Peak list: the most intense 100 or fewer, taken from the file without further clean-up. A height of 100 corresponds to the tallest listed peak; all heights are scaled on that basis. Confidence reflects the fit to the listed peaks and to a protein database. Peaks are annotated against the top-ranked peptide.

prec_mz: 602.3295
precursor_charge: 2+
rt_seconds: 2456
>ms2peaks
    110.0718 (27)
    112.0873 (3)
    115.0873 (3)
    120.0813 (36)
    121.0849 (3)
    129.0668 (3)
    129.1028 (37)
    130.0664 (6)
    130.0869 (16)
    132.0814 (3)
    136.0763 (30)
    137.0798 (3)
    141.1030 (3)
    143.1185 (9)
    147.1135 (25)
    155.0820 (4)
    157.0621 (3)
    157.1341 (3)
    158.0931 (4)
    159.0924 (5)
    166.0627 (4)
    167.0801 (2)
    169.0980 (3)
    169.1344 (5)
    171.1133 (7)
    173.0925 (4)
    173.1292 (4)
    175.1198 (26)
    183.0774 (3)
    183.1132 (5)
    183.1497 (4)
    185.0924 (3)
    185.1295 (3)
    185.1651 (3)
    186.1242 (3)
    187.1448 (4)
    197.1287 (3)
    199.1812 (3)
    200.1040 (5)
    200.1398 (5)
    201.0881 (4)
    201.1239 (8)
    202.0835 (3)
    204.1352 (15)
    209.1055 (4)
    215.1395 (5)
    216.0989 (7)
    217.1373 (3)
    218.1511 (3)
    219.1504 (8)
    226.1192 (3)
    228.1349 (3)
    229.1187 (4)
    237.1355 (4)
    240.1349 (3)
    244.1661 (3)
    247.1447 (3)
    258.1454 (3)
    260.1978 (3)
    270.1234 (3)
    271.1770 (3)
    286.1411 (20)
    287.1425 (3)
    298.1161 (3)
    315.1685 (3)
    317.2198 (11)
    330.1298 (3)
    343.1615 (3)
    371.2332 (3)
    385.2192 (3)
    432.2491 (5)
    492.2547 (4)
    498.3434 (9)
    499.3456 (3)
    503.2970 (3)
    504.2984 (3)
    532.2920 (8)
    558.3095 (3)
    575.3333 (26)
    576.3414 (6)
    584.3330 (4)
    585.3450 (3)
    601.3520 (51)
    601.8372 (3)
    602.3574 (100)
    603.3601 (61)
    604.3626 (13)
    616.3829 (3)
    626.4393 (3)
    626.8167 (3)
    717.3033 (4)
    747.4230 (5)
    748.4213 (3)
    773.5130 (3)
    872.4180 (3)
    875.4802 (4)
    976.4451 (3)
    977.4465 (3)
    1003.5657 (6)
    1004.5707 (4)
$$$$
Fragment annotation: y1 = 175.1198, b2 = 216.0989, y7 = 747.4230, y8 = 875.4802, y1-NH3 = 158.0931, imm(R-NH3) = 112.0873, y5 = 503.2970, y6 = 616.3829, y7 13C = 748.4213
Proposed peptide: TNIQMIGALSR
Confidence in the match: 90%
Other contenders: n/a
Mods: none; Chemical formula: C50H90N16O16S; Calculated monoisotopic mass: 1202.6441 Da; Intensity explained: 7%; Bond coverage: 6 of 10

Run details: The proteins had been digested by trypsin. Ion dissociation was performed by HCD.